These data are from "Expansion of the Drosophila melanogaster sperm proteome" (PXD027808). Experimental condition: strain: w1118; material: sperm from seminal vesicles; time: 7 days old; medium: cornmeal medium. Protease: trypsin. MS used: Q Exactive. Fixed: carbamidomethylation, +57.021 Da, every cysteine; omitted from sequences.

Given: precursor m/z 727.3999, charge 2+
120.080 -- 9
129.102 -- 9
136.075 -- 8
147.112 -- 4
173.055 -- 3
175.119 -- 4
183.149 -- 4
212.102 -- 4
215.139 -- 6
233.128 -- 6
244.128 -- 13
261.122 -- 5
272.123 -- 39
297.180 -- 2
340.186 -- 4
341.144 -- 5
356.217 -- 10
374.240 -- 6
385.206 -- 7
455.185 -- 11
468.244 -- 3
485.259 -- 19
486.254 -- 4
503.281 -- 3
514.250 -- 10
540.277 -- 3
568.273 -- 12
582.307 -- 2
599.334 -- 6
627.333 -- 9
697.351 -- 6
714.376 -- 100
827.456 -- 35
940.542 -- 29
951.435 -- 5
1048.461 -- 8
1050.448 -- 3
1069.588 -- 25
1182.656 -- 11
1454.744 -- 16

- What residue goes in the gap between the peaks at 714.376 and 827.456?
  The observed gap, 113.080, agrees with the residue mass of leucine or isoleucine (L/I), 113.084.

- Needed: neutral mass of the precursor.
  1452.785 Da [(m/z − 1.00728) × 2].

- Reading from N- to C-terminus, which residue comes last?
  That is lysine (K).

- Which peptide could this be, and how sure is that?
  DGVLELLPNENIK 0.99

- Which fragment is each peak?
  - 129.102: y1-H2O
- 147.112: y1
- 173.055: b2
- 212.102: internal PN
- 244.128: a3
- 272.123: b3
- 341.144: internal PNE
- 356.217: internal LEL
- 374.240: y3
- 385.206: b4
- 455.185: internal PNEN
- 486.254: y4-NH3
- 503.281: y4
- 514.250: b5
- 568.273: internal PNENI
- 599.334: a6
- 627.333: b6
- 697.351: y6-NH3
- 714.376: y6
- 827.456: y7
- 940.542: y8
- 1069.588: y9

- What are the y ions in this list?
  y1, y3, y4, y6, y7, y8 and y9.

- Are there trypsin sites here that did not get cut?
  Zero.

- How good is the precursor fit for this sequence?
  With a calculated m/z of 727.3985, the error comes to +2.0 ppm.